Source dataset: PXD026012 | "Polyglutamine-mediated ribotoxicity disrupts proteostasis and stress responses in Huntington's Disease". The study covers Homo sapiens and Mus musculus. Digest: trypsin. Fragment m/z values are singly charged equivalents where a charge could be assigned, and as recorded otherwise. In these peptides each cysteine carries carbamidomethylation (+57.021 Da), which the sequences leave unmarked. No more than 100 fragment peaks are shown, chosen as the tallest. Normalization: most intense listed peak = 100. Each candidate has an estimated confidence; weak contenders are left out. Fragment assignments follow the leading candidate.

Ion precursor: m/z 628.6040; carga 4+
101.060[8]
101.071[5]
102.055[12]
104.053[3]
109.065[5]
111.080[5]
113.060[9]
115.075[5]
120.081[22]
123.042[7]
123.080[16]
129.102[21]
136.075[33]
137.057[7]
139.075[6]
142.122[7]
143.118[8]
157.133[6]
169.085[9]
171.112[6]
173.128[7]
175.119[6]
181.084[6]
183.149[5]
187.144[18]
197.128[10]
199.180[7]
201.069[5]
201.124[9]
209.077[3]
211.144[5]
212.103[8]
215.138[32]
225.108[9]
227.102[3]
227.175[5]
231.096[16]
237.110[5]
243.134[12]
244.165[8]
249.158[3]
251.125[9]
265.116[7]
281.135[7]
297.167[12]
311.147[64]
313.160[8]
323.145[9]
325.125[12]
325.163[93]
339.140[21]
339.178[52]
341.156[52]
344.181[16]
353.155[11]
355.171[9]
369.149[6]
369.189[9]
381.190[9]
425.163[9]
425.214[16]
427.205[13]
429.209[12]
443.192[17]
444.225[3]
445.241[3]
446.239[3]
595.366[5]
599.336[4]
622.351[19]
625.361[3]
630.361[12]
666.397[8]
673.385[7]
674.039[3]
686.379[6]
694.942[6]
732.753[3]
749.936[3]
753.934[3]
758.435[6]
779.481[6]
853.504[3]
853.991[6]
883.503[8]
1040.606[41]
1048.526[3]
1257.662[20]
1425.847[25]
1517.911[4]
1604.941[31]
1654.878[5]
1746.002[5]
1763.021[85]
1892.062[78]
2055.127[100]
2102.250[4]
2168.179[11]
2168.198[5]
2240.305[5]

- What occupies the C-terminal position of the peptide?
  R (arginine).

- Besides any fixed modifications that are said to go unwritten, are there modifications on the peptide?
  No.

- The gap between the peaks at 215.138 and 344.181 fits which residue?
  The spacing comes out at 129.043. That corresponds to glutamate (E), residue mass 129.043.

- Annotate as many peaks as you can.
  m/z 101.071: imm(Q)
m/z 102.055: imm(E)
m/z 136.075: imm(Y)
m/z 175.119: y1
m/z 187.144: a2
m/z 197.128: b2-H2O
m/z 215.138: b2
m/z 344.181: b3
m/z 595.366: y5
m/z 666.397: y6
m/z 694.942: y12++
m/z 779.481: y7
m/z 853.504: y15++
m/z 1517.911: y13
m/z 1604.941: y14
m/z 1746.002: y16-NH3
m/z 1763.021: y16
m/z 1892.062: y17
m/z 2055.127: y18
m/z 2168.198: y19

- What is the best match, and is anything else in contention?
  ITEIYEGTSEIQRLVIAGHLLR (99%)